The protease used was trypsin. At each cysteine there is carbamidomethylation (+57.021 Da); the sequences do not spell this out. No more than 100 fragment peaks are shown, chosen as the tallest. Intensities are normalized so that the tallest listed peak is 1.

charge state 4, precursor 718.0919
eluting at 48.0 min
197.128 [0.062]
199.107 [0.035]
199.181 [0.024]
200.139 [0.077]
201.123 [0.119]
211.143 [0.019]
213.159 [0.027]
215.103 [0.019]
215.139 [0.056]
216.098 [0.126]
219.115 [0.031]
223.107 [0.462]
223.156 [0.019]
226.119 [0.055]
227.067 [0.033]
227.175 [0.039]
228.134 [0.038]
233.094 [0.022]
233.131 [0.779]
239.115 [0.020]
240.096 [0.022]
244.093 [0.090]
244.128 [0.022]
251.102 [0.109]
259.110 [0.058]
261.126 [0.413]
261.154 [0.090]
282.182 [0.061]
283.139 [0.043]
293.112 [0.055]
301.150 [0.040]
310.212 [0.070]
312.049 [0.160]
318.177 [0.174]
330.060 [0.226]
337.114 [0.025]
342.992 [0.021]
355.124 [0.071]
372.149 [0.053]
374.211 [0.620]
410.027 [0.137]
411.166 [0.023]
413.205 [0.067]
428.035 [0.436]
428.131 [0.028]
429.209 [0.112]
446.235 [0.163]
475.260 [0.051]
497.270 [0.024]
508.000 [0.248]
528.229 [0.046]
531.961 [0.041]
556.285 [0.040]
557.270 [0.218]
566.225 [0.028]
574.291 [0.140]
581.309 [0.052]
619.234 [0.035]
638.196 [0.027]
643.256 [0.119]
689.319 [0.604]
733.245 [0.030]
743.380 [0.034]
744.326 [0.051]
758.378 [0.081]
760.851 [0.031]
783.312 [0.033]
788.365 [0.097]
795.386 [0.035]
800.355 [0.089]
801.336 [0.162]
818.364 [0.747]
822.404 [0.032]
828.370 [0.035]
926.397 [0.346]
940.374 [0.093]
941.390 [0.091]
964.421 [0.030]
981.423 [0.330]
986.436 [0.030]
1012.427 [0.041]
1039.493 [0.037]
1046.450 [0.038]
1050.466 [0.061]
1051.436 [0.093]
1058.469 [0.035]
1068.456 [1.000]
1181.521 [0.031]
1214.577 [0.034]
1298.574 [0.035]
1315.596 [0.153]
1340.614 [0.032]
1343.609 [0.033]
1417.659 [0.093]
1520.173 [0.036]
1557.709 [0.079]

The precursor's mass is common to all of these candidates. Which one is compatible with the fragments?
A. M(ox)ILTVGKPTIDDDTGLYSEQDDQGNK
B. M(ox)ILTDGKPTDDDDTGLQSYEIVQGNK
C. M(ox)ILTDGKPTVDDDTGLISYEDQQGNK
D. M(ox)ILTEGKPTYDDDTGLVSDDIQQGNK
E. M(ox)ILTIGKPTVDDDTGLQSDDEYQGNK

C, which is M(ox)ILTDGKPTVDDDTGLISYEDQQGNK. How many b and y ions does each candidate match? 6 for A, 6 for B, 14 for C, 7 for D and 6 for E.

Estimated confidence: high
Fragment ions: y9 (1068.456), a2 (233.131), y7 (818.364), b3 (374.211), y6 (689.319), internal SY-CO (223.107), b2 (261.126), y8 (981.423), y5-NH3 (557.270), y3 (318.177), y4 (446.235), y7-NH3 (801.336), y5 (574.291), internal DQ-CO (216.098), internal TV (201.123), internal PTVDDD (643.256), y4-NH3 (429.209), internal SY (251.102), b15++ (788.365), y9-NH3 (1051.436), b13 (1417.659), y2 (261.154), internal DQ (244.093), y7-H2O (800.355), b7-NH3 (758.378), b15-H2O (1557.709), b3-CH4SO (310.212), internal PTVD (413.205), b2-CH4SO (197.128), internal LT (215.139), internal YE (293.112), internal DQQ (372.149), b4 (475.260), internal PTVDD (528.229), y3-NH3 (301.150), internal IL (227.175), internal PT (199.107), y10 (1181.521), internal IL-CO (199.181), y2-NH3 (244.128), internal VD (215.103)